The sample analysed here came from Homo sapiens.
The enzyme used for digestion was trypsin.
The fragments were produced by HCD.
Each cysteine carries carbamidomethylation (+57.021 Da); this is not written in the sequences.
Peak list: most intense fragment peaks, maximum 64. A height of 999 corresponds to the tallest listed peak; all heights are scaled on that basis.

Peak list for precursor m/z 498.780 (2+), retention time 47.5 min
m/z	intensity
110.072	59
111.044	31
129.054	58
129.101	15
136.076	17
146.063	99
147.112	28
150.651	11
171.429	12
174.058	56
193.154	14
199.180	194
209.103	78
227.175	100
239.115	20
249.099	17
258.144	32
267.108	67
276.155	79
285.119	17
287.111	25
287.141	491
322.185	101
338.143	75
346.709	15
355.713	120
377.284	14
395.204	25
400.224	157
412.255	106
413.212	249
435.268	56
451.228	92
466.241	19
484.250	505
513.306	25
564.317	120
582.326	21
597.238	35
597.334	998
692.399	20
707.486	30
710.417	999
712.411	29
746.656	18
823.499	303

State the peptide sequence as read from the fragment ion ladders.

The precursor, m/z 498.780 with charge state 2+, has neutral mass 995.545 Da.

y ions in order from the C-terminus, measured from water plus a proton (19.018):
y1 147.112: +128.094 = K
y2 276.155: +129.043 = E
y3 413.212: +137.057 = H
y4 484.250: +71.038 = A
y5 597.334: +113.084 = L/I
y6 710.417: +113.083 = L/I
y7 823.499: +113.082 = L/I
Last y ion to whole peptide (MH+): 173.05 = M with the terminal +42.01

b ions read from the N-terminal end; the starting point is a proton (1.007):
b1 174.058: +173.051 = M with the terminal +42.01
b2 287.141: +113.083 = L/I
b3 400.224: +113.083 = L/I
b4 513.306: +113.082 = L/I

The matched sequence, (+42.01)-MILLAHEK, has a theoretical mass of 995.547 Da. Caveat: nothing in these steps tells L from I.

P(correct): 0.99
Interpreted peaks:
  110.072 imm(H)
  129.101 y1-H2O
  146.063 a1
  147.112 y1
  174.058 b1
  199.180 internal IL-CO
  209.103 internal AH
  227.175 internal IL
  239.115 internal HE-CO
  249.099 internal HE-H2O
  258.144 y2-H2O
  267.108 internal HE
  276.155 y2
  287.141 b2
  322.185 internal LAH
  338.143 internal AHE
  346.709 y6-H2O++
  355.713 y6++
  395.204 y3-H2O
  400.224 b3
  412.255 y7++
  413.212 y3
  435.268 internal LLAH
  451.228 internal LAHE
  466.241 y4-H2O
  484.250 y4
  513.306 b4
  597.334 y5
  692.399 y6-H2O
  710.417 y6
  823.499 y7